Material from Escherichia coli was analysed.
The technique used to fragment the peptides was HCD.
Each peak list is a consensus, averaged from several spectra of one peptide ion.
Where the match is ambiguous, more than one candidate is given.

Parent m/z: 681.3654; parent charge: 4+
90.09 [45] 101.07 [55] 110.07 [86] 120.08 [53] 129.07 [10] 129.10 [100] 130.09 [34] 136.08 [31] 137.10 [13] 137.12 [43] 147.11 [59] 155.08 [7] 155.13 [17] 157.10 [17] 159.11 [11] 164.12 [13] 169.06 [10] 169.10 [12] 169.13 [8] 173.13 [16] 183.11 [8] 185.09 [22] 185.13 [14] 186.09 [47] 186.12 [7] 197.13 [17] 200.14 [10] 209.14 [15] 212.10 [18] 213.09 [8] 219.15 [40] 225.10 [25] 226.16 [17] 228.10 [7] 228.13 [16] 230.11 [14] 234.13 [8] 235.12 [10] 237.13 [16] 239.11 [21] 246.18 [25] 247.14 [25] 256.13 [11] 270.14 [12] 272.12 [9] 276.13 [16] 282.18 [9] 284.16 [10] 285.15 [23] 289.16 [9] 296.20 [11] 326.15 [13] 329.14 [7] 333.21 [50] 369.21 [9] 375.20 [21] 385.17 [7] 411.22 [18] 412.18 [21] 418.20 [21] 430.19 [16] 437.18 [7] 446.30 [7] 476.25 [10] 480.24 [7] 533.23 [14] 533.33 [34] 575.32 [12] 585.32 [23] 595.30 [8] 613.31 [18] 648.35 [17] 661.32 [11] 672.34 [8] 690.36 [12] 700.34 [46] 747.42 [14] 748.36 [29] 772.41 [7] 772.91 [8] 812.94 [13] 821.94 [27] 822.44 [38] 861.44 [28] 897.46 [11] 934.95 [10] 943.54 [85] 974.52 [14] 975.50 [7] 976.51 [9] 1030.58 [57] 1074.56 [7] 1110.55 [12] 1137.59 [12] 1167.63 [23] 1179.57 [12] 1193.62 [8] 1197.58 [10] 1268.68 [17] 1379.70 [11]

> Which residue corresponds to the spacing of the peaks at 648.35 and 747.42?
The gap amounts to 99.07; the matching residue is valine (V) at residue mass 99.07.

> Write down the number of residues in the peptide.
25 amino acid residues.

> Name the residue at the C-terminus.
K (lysine).

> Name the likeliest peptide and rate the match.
{"KISNGEGVER(+10)VFQTHSPVVDSISVK": "almost certain, 99%"}

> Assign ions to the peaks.
y1-H2O (129.10), imm H (110.07), y9 (943.54), y1 (147.11), y10 (1030.58), imm Q (101.07), imm F (120.08), y3 (333.21), y15++ 13C (822.44), y5 (533.33), y1-NH3 (130.09), y15++ (821.94), y2 (246.18), y11 (1167.63), int VFQ (375.20), int PVVD (411.22), y12 (1268.68), y6 (648.35), y7 (747.42), int THS (326.15), y15-H2O++ (812.94), y13-NH3++ (690.36), y11-H2O++ (575.32), int PVV (296.20), int VFQT (476.25), int SPV (284.16), y14++ 13C (772.91), y14++ (772.41), y4 (446.30)

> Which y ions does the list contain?
y1, y2, y3, y4, y5, y6, y7, y9, y10, y11, y12, y14 and y15.